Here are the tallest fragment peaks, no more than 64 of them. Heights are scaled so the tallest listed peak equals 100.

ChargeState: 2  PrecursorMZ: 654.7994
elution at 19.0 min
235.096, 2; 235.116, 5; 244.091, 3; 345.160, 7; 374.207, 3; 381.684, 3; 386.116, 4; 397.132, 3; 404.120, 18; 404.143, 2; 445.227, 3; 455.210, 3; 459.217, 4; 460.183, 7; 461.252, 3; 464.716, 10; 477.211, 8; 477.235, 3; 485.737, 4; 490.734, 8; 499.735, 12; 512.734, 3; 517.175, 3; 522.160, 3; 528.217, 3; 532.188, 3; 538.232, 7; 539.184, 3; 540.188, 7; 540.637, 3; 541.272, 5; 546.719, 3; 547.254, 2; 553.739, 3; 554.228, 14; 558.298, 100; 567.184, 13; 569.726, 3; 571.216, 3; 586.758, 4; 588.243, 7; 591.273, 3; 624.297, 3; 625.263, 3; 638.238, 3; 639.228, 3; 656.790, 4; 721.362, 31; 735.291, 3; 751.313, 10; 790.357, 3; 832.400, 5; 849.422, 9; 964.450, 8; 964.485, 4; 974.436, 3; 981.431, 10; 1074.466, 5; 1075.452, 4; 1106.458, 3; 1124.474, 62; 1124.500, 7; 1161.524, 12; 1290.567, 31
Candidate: AIC[+57.0215]DQYPSAQR
Estimated confidence: firm
Modifications: carbamidomethylation on C3; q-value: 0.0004; From protein: TonB-dependent receptor (CCNA_01021, A0A0H3C6A4); Location: 428-438; Precursor neutral mass: 1307.584 Da; Residues the ladder does not order: A1-I2, S8-R11
Ions assigned:
235.096, 2 = unassigned; 235.116, 5 = unassigned; 244.091, 3 = int(DQ); 345.160, 7 = b3; 374.207, 3 = unassigned; 381.684, 3 = unassigned; 386.116, 4 = unassigned; 397.132, 3 = unassigned; 404.120, 18 = int(C[+57.0215]DQ); 404.143, 2 = unassigned; 445.227, 3 = unassigned; 455.210, 3 = unassigned; 459.217, 4 = unassigned; 460.183, 7 = b4; 461.252, 3 = y4; 464.716, 10 = unassigned; 477.211, 8 = unassigned; 477.235, 3 = unassigned; 485.737, 4 = unassigned; 490.734, 8 = unassigned; 499.735, 12 = unassigned; 512.734, 3 = unassigned; 517.175, 3 = unassigned; 522.160, 3 = unassigned; 528.217, 3 = unassigned; 532.188, 3 = unassigned; 538.232, 7 = unassigned; 539.184, 3 = unassigned; 540.188, 7 = unassigned; 540.637, 3 = unassigned; 541.272, 5 = y5-17; 546.719, 3 = unassigned; 547.254, 2 = unassigned; 553.739, 3 = y9-18^2+; 554.228, 14 = y9-17^2+; 558.298, 100 = y5; 567.184, 13 = int(C[+57.0215]DQY); 569.726, 3 = unassigned; 571.216, 3 = b5-17; 586.758, 4 = unassigned; 588.243, 7 = b5; 591.273, 3 = unassigned; 624.297, 3 = unassigned; 625.263, 3 = unassigned; 638.238, 3 = unassigned; 639.228, 3 = unassigned; 656.790, 4 = unassigned; 721.362, 31 = y6; 735.291, 3 = unassigned; 751.313, 10 = b6; 790.357, 3 = unassigned; 832.400, 5 = y7-17; 849.422, 9 = y7; 964.450, 8 = y8; 964.485, 4 = unassigned; 974.436, 3 = unassigned; 981.431, 10 = unassigned; 1074.466, 5 = unassigned; 1075.452, 4 = unassigned; 1106.458, 3 = y9-18; 1124.474, 62 = y9; 1124.500, 7 = unassigned; 1161.524, 12 = unassigned; 1290.567, 31 = unassigned

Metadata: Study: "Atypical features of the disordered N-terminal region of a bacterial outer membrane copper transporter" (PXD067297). Sampled organism(s): Caulobacter vibrioides NA1000. Sample conditions: strain: NA1000; medium: PYE. Enzyme: trypsin. Instrument: timsTOF Pro.